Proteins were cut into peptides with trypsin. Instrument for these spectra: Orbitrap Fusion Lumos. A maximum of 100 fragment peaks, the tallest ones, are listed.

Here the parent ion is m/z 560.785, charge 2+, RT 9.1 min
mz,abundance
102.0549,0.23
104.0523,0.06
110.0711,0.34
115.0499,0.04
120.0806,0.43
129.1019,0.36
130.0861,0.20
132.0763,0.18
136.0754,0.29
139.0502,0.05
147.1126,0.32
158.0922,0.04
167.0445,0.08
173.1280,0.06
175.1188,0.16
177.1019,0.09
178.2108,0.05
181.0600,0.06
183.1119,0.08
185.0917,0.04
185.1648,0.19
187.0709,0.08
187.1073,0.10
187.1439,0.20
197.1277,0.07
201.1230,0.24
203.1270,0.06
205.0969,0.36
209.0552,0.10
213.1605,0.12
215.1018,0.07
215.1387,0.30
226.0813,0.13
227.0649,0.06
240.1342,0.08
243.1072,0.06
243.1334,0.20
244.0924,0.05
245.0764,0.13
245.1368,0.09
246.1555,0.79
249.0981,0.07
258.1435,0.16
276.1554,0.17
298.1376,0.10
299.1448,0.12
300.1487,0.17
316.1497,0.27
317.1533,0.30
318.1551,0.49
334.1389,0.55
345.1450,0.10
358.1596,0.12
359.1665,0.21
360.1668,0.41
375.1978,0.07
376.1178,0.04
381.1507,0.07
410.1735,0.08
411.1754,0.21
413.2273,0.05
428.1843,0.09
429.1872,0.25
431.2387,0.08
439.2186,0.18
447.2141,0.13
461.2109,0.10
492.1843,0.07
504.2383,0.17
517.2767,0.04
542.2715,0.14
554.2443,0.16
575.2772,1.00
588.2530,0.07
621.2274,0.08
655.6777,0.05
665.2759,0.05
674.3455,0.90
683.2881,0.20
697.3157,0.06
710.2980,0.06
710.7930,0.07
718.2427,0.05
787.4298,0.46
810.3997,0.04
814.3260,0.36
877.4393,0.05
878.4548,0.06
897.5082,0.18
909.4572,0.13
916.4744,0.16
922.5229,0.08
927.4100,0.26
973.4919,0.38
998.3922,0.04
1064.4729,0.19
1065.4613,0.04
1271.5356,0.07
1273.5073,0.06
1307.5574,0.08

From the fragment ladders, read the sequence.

Precursor: m/z 560.785; charge: 2+; neutral mass: 1119.555 Da.

The y ladder begins at 19.018 (water plus a proton) and is read from the C-terminus:
y1 175.1188: +156.1010 = R
y2 246.1555: +71.0367 = A
y3 375.1978: +129.0423 = E
y4 504.2383: +129.0405 = E
y5 575.2772: +71.0389 = A
y6 674.3455: +99.0683 = V
y7 787.4298: +113.0843 = L/I
y8 916.4744: +129.0446 = E
y9 973.4919: +57.0175 = G
From the last y ion to the intact peptide (MH+): 147.07 = F

b series | from N-terminus | start H+ (1.007):
b2 205.0969: +204.0896 = a gap consistent with F + G
b3 334.1389: +129.0420 = E

Assigned peptide FGELVAEEAR, theoretical mass 1119.556 Da. The steps do not tell L from I, so the letters chosen there are not shown by the ladders.

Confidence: very strong
Ions assigned:
immonium E: 102.0549
immonium F: 120.0806
y1-NH3: 158.0922
y1: 175.1188
a2: 177.1019
b2: 205.0969
y2: 246.1555
b3: 334.1389
y3: 375.1978
y4: 504.2383
y5: 575.2772
y6: 674.3455
y7: 787.4298
y8: 916.4744
y9: 973.4919